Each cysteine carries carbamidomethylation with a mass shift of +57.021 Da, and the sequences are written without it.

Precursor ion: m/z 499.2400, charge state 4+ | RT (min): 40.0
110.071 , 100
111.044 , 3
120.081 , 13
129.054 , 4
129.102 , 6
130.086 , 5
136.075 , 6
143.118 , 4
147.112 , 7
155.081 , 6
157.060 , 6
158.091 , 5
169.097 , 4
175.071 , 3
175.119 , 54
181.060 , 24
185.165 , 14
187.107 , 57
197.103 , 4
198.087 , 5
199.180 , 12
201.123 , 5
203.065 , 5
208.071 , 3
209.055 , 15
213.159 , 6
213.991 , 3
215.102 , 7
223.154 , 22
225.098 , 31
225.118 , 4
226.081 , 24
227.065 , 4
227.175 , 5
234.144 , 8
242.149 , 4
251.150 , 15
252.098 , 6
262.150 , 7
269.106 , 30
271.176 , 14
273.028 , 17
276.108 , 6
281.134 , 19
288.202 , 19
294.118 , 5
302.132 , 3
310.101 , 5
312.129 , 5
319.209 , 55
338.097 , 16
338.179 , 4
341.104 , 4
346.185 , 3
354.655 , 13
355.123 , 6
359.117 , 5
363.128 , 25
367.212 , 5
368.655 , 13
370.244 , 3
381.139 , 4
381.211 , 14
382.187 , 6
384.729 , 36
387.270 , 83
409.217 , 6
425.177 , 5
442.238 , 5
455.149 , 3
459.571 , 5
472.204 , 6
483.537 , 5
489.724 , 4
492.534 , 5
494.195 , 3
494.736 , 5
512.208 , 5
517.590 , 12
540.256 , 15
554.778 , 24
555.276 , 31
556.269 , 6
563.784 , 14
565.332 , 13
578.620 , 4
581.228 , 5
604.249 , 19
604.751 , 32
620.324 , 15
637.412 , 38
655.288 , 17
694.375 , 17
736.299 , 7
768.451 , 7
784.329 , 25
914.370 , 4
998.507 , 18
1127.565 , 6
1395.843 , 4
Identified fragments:
m/z 110.071: imm(H)
m/z 157.060: internal SS-H2O
m/z 158.091: y1-NH3
m/z 175.071: internal SS
m/z 175.119: y1
m/z 185.165: internal LV-CO
m/z 213.159: internal LV
m/z 223.154: internal HI-CO
m/z 225.098: b2-H2O
m/z 226.081: b2-NH3
m/z 242.149: internal IQ
m/z 251.150: internal HI
m/z 269.106: internal MH
m/z 271.176: y2-NH3
m/z 288.202: y2
m/z 294.118: internal SSH-H2O
m/z 312.129: internal SSH
m/z 319.209: y5²⁺
m/z 338.179: internal SHI
m/z 355.123: b3-NH3
m/z 359.117: internal QDD
m/z 368.655: b7-H2O²⁺
m/z 370.244: y3-NH3
m/z 382.187: internal MHL
m/z 384.729: y6²⁺
m/z 387.270: y3
m/z 425.177: b4-H2O
m/z 442.238: y7²⁺
m/z 459.571: y11³⁺
m/z 472.204: internal IQDD
m/z 494.736: precursor-NH3⁴⁺
m/z 512.208: b5-H2O
m/z 517.590: y13³⁺
m/z 554.778: y9-H2O²⁺
m/z 555.276: y9-NH3²⁺
m/z 563.784: y9²⁺
m/z 604.249: b11-H2O²⁺
m/z 604.751: b11-H2O²⁺ M+1
m/z 620.324: y10²⁺
m/z 637.412: y5
m/z 736.299: b7-H2O
m/z 768.451: y6
m/z 998.507: y8
Possible peptides:
1. QNEASSHIQDDMHLVIR with an M+1 precursor [85%]
2. another sequence or form [15%]
Modified residues: none
Elemental formula: C82H133N27O29S
Explained intensity: 62%
Bonds covered: 11 of 16
Protein's organism: Homo sapiens
Residues the ladder does not order: Q1-A4, H13-L14

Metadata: The analysed material came from Homo sapiens. Proteins were digested with trypsin. Fragmentation method: HCD.